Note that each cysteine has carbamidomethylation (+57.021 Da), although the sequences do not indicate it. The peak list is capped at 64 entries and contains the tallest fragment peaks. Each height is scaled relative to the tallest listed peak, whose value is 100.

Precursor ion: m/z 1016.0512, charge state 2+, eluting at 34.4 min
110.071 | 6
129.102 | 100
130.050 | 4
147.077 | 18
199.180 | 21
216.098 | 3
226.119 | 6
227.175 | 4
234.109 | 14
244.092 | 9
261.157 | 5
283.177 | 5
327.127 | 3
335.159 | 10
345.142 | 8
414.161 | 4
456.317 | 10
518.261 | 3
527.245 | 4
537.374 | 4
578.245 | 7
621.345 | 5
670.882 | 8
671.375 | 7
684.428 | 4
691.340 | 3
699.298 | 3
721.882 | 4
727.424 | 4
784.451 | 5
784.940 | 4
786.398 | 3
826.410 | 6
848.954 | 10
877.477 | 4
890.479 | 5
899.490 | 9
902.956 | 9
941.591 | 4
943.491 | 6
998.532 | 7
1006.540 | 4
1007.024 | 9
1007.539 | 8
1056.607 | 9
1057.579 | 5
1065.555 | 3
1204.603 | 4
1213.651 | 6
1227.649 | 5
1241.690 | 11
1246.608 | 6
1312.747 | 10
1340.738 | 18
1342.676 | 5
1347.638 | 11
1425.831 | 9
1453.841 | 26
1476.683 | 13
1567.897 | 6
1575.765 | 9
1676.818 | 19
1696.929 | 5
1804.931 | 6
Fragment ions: y1 +Q (147.077); y2 +S (234.109); y3 +T (335.159); y5 +NE (578.245); y11 (1246.608); y12 +T (1347.638); y13 +E (1476.683); y14 +V (1575.765); y15 +T (1676.818); y16 +K (1804.931); y16^2 (902.956); b2 +LI (227.175); b4 +KT (456.317); b6 +VE (684.428); b8 +TR (941.591); b9 +D (1056.607); b11 +GQ (1241.690); b11^2 (621.345); b12 +V (1340.738); b12^2 (670.882); b13 +I (1453.841); b13^2 (727.424); b14 +N (1567.897); b14^2 (784.451); b15 +E (1696.929); b15^2 (848.954); b16^2 +T (899.490); y1-NH3 (130.050); y2-H2O (216.098); b5-H2O (537.374); b16-H2O^2 (890.479); a2 (199.180); prec-H2O^2 (1007.024); prec-NH3^2 (1007.539); internal NE (244.092); internal NET (345.142)
Leading candidate: LIKTVETRDGQVINETSQ
Confidence: 90%
Chemical formula: C85H147N25O32; Calculated mass: 2030.0644 Da; Bonds covered: 15 of 17; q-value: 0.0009; Protein match: Vimentin (VIM, P08670); Position in protein: 443-460; Organism: Homo sapiens; Observed mass: 2030.088 Da

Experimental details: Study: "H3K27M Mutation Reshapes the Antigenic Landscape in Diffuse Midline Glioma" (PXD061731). The biological material was derived from Homo sapiens. Keep in mind that nobody digested this sample with a protease before measuring it. Acquired on Orbitrap Exploris 480 with HCD.